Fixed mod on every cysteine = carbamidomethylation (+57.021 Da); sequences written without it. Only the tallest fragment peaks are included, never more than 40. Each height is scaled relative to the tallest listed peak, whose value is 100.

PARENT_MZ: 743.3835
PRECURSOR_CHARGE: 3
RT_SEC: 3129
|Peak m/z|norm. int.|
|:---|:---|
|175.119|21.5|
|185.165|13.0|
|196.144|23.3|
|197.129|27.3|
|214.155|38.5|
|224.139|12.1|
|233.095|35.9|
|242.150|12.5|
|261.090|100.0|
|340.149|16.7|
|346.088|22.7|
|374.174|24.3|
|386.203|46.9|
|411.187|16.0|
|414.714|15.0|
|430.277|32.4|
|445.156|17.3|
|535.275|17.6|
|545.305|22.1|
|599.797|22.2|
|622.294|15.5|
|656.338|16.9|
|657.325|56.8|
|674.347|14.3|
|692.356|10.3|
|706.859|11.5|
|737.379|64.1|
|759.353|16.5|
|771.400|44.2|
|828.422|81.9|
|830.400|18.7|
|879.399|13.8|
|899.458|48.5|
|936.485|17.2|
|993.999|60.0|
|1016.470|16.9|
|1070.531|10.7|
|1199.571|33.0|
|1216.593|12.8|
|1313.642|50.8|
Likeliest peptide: QLDAFQRLDELAGPEDALAR
P(correct): 0.99
Formula: C96H154N28O33
Monoisotopic mass: 2227.1233 Da
Error: +2.4 ppm
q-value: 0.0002
Neutral mass: 2227.129 Da
Stretches of unproven order: Q1-L2, A4-E10, A17-A19
Peaks accounted for: 828.422 y8; 737.379 prec-18^3; 993.999 y18^2; 657.325 y6-17; 899.458 y9; 386.203 y7^2; 771.400 y7; 214.155 a2; 1199.571 b10-17; 430.277 y4; 599.797 b10-18^2; 545.305 y5; 175.119 y1; 535.275 b9-18^2; 936.485 y17^2; 656.338 y6-18; 340.149 b3-17; 411.187 b4-17; 414.714 y8^2; 674.347 y6; 1216.593 b10; 242.150 b2; 224.139 b2-18; 1070.531 b9-17
Probably co-isolated: MEIVDDDVPSLWAHGFQDR, charge 3, m/z 744.01; its peaks: 261.090 b2; 374.174 b3; 622.294 y5; 759.353 y6; 1016.470 y8; 1313.642 y11

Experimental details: Organism: Bos taurus. Conditions of this sample: material: lens cortex (laser capture microdissected). Proteins were digested with trypsin. Instrument = Q Exactive Plus; fragmentation = HCD.